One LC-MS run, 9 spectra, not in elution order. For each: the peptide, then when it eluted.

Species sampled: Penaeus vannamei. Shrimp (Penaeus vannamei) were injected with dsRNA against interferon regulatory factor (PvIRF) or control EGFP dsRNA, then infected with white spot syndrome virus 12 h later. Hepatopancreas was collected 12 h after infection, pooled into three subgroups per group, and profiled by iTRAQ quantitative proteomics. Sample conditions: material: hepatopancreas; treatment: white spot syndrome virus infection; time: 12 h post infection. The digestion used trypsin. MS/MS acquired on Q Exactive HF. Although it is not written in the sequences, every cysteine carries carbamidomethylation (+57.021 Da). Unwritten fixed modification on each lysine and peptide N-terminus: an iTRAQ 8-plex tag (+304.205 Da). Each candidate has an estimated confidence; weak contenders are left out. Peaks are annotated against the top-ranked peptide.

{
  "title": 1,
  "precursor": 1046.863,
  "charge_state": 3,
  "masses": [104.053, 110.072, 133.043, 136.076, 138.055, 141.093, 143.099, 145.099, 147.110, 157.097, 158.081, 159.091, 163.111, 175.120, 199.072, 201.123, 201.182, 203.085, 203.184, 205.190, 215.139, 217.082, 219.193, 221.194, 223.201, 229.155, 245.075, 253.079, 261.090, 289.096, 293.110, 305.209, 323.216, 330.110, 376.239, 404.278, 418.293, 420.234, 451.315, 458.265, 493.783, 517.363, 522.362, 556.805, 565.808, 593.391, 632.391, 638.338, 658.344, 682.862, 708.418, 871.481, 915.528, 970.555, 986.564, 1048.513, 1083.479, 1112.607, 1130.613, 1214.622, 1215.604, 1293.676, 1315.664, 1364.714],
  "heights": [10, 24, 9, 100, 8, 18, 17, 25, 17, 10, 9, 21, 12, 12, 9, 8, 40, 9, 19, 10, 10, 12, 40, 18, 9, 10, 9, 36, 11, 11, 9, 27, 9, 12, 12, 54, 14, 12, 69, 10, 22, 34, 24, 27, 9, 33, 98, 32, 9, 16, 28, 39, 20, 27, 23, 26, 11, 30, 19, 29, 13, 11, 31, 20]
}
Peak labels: 104.053: Imm-M, 136.076: Imm-Y, 159.091: Imm-W, 199.072: internal ES-H2O, 201.123: internal SL, 203.085: internal AM, 215.139: internal LT, 217.082: internal ES, 261.090: internal ME, 404.278: b1, 451.315: y1, 517.363: b2, 522.362: y2, 593.391: y3, 632.391: b3, 708.418: y4, 871.481: y5, 915.528: b5, 970.555: y6, 986.564: b6, 1048.513: y16^2+, 1112.607: b8-H2O, 1130.613: b8, 1293.676: b9, 1364.714: b10
Best hit: VIDPWAGSYAMESLTNEVYDAAK, probability 99%
Elution time: 54.4 minutes

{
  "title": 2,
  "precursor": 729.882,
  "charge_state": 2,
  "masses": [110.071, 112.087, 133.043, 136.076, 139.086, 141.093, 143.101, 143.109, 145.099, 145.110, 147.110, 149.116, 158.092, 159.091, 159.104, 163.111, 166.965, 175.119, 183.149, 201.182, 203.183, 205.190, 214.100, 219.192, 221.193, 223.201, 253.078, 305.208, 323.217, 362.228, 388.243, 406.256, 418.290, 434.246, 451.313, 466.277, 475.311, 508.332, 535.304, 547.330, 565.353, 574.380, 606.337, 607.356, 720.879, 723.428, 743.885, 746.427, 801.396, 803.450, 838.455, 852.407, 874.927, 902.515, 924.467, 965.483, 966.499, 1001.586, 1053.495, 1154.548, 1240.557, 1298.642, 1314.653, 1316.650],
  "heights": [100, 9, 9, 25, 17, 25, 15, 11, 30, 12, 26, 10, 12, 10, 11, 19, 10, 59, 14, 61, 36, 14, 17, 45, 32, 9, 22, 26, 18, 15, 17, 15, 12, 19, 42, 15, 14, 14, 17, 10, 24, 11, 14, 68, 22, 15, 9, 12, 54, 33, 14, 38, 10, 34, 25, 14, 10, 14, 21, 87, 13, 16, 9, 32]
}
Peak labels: 112.087: Imm-R-NH3, 158.092: y1-NH3, 175.119: y1, 406.256: b1, 535.304: b2, 606.337: b3, 607.356: y5, 720.879: parent-H2O^2+, 852.407: b5, 924.467: y8, 965.483: b6, 1053.495: y9
Best hit: TEAMDLFATR, probability 99%
Elution time: 45.7 minutes

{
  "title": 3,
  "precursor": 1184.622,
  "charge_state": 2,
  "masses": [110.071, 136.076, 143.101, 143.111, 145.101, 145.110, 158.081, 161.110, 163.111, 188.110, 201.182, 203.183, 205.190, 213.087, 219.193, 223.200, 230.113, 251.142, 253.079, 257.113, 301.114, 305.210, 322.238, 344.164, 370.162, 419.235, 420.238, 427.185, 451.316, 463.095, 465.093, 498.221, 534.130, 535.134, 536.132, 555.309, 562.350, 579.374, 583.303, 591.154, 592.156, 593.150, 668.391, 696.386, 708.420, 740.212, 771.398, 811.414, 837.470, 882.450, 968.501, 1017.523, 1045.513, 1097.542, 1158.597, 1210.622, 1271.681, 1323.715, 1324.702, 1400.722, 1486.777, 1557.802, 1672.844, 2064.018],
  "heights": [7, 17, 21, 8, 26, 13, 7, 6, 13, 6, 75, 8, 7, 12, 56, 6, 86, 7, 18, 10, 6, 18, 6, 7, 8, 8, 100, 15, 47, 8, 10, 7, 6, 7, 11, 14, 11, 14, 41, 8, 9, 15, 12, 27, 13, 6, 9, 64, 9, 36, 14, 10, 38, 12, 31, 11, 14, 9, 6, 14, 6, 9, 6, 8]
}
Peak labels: 136.076: Imm-Y, 305.210: tag ion, 420.238: b1, 451.316: y1, 555.309: a2, 562.350: y2-NH3, 579.374: y2, 583.303: b2, 668.391: a3, 696.386: b3, 708.420: y3, 811.414: b4, 837.470: y4, 882.450: b5, 968.501: y5, 1017.523: a6, 1045.513: b6, 1097.542: y6, 1158.597: b7, 1210.622: y7, 1271.681: b8, 1323.715: y8, 1400.722: b9, 1486.777: y9, 1557.802: y10, 1672.844: y11
Best hit: DYIDAYLLEMEEQK, probability 90%
Elution time: 54.2 minutes

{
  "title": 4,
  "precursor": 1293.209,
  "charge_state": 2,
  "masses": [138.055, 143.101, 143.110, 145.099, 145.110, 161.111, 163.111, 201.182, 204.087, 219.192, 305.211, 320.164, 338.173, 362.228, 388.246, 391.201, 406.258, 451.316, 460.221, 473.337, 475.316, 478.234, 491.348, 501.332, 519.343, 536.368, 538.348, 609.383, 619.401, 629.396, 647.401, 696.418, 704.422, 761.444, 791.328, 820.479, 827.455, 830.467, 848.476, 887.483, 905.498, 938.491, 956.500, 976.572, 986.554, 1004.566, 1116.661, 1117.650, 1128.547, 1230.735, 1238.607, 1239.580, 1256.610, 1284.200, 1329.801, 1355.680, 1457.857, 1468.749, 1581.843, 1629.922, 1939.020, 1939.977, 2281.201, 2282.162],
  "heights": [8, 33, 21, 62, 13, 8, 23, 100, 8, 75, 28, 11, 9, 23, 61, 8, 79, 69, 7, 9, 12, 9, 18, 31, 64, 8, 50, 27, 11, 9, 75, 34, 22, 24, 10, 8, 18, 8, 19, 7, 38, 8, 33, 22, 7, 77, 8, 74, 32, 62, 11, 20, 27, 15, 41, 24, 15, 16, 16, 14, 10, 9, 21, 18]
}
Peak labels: 305.211: tag ion, 406.258: b1, 451.316: y1, 491.348: a2, 501.332: b2-H2O, 519.343: b2, 538.348: y2, 609.383: y3, 619.401: a3, 629.396: b3-H2O, 647.401: b3, 696.418: y4, 704.422: b4, 761.444: b5, 820.479: a6, 827.455: y5, 830.467: b6-H2O, 848.476: b6, 887.483: b7-H2O, 905.498: b7, 938.491: y6-H2O, 956.500: y6, 976.572: a8, 986.554: b8-H2O, 1004.566: b8, 1117.650: b9, 1128.547: y8, 1230.735: b10, 1238.607: y9-H2O, 1239.580: y9-NH3, 1256.610: y9, 1284.200: parent-H2O^2+, 1329.801: b11, 1355.680: y10, 1457.857: b12, 1468.749: y11, 1581.843: y12, 1629.922: b14, 1939.020: y17
Best hit: TIQGGSGVLLVQGDEMSASK, probability 99%
Elution time: 41.2 minutes

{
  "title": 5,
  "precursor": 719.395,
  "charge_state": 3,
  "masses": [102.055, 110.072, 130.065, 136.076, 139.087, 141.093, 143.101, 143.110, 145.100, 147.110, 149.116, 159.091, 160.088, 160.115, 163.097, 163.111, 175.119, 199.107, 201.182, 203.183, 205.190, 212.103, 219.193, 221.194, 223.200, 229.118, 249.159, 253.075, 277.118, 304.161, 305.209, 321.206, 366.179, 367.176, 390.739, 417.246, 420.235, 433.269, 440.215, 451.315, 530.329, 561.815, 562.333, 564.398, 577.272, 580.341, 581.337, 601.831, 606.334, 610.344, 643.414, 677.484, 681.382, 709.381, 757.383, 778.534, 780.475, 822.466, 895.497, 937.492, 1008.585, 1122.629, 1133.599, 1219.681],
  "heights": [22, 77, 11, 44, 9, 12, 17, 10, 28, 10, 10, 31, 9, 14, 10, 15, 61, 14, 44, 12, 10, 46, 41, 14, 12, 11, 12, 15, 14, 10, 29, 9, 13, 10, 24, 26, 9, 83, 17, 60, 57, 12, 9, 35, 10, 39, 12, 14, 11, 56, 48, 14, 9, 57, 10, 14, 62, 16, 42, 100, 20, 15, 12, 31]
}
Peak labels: 102.055: Imm-E, 110.072: Imm-H, 175.119: y1, 212.103: internal PN, 229.118: internal ID, 277.118: internal FE, 304.161: y2, 366.179: internal LDH, 390.739: y6^2+, 417.246: y3, 433.269: b1, 440.215: internal IDPN, 530.329: y4, 561.815: y9^2+, 562.333: b2-H2O, 577.272: internal PNLDH, 580.341: b2, 601.831: y10-NH3^2+, 610.344: y10^2+, 643.414: y5, 681.382: a3, 709.381: b3, 757.383: b10^2+, 780.475: y6, 822.466: b4, 895.497: y7, 937.492: b5, 1008.585: y8, 1122.629: y9, 1219.681: y10
Best hit: QFEIDPNLDHIILER, probability 99%
Elution time: 50.5 minutes

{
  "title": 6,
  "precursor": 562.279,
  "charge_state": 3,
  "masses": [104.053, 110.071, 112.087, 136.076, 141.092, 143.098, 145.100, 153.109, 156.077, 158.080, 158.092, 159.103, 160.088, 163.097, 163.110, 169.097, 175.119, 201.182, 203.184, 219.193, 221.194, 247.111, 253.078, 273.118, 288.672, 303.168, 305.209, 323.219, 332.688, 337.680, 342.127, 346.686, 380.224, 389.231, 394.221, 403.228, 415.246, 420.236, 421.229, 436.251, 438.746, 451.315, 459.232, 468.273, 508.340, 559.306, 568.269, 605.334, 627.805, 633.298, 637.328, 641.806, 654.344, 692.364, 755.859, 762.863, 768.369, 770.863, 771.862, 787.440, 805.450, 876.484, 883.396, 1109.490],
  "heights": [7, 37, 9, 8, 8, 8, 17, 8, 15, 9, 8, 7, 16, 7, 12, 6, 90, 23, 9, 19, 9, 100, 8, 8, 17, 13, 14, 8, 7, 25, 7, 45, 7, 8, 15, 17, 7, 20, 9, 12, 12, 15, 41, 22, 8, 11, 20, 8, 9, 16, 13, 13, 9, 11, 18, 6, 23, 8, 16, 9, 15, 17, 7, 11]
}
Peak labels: 104.053: Imm-M, 112.087: Imm-R-NH3, 158.092: y1-NH3, 175.119: y1, 273.118: y2-NH3, 288.672: b2^2+, 305.209: tag ion, 342.127: internal PED, 403.228: y3, 420.236: b1, 459.232: b5^2+, 559.306: b2-NH3, 568.269: b7^2+, 633.298: y10^2+, 637.328: y5, 641.806: b8^2+, 755.859: b10^2+, 768.369: y6, 883.396: y7, 1109.490: y9
Best hit: DRPEDMSFIDR, probability 99%
Elution time: 33.6 minutes

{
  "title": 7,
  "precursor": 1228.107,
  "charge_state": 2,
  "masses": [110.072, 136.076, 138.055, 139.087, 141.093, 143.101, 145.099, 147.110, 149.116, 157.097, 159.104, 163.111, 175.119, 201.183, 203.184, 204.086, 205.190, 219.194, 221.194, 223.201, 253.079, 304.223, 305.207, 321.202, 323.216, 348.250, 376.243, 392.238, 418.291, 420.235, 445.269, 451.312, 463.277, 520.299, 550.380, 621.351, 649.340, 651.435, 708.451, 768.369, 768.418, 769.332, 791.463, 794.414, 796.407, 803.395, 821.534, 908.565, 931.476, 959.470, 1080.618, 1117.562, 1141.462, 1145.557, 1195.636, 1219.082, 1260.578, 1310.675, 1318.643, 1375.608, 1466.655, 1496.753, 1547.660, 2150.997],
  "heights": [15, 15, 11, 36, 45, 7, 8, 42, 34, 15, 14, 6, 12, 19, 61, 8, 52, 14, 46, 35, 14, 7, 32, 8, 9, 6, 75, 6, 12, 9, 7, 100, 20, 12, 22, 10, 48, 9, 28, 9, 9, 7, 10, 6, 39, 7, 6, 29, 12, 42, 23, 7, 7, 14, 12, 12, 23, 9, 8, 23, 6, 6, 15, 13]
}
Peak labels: 136.076: Imm-Y, 348.250: a1, 376.243: b1, 445.269: b2-H2O, 451.312: y1, 463.277: b2, 520.299: b3, 550.380: y2, 621.351: a4, 649.340: b4, 651.435: y3, 708.451: y4, 768.418: a5, 796.407: b5, 821.534: y5, 908.565: y6, 931.476: a6, 959.470: b6, 1080.618: y8, 1117.562: a7, 1145.557: b7, 1195.636: y9, 1219.082: parent-H2O^2+, 1260.578: b8, 1310.675: y10, 1375.608: b9, 1496.753: y11, 1547.660: b11
Best hit: ASGEFYWDDGDSLGTVK, probability 99%
Elution time: 45.8 minutes

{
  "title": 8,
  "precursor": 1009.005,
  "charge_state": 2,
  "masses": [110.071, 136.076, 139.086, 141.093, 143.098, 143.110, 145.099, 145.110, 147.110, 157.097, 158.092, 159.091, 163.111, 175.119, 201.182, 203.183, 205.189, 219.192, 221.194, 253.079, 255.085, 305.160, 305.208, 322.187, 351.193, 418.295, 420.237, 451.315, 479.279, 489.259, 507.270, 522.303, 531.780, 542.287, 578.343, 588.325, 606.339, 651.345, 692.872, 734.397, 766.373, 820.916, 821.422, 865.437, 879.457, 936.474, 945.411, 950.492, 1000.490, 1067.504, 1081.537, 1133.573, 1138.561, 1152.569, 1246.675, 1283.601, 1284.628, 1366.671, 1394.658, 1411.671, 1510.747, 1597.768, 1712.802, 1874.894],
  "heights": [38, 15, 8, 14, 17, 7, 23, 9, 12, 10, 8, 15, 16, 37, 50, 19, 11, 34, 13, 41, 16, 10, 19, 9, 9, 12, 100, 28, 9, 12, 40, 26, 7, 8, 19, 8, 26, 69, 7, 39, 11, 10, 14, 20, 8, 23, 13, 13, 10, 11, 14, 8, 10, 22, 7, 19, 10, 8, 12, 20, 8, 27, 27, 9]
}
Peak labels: 158.092: y1-NH3, 175.119: y1, 305.160: y2-NH3, 322.187: y2, 420.237: b1, 479.279: a2, 489.259: b2-H2O, 507.270: b2, 522.303: y4, 578.343: a3, 588.325: b3-H2O, 606.339: b3, 651.345: y5, 734.397: b4, 766.373: y6, 865.437: b5, 879.457: y7, 936.474: b6, 950.492: y8, 1000.490: parent-NH3^2+, 1081.537: y9, 1138.561: b8, 1152.569: y10, 1283.601: y11, 1366.671: b10, 1411.671: y12, 1510.747: y13, 1597.768: y14
Best hit: DSVQMAMALDESLFR, probability 99%
Elution time: 55.4 minutes

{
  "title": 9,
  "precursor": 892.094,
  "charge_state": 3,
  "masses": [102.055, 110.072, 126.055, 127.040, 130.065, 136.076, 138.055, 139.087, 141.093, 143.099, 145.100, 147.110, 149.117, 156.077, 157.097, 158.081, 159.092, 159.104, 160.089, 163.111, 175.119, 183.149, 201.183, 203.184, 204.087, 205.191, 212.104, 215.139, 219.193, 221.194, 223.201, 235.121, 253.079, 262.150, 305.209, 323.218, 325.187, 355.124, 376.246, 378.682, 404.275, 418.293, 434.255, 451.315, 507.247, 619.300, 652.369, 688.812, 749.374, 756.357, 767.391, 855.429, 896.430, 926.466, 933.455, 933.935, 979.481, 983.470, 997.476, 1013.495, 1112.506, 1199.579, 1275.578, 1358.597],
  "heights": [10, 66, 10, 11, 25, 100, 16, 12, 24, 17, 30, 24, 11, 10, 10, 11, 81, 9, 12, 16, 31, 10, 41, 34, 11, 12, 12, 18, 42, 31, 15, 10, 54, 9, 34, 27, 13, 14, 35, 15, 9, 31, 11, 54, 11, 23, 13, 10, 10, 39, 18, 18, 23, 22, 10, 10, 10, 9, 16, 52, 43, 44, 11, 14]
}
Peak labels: 102.055: Imm-E, 110.072: Imm-H, 136.076: Imm-Y, 159.092: Imm-W, 175.119: y1, 376.246: b1, 378.682: y6^2+, 507.247: y9^2+, 619.300: y5, 652.369: b3, 749.374: b4-H2O, 756.357: y6, 767.391: b4, 855.429: y7, 896.430: b5, 926.466: y8, 979.481: b6-H2O, 997.476: b6, 1013.495: y9, 1112.506: b7, 1199.579: y10, 1275.578: b8, 1358.597: b9-H2O
Best hit: AFEDETDYTVWSAVHNCVAR, probability 99%
Elution time: 49.5 minutes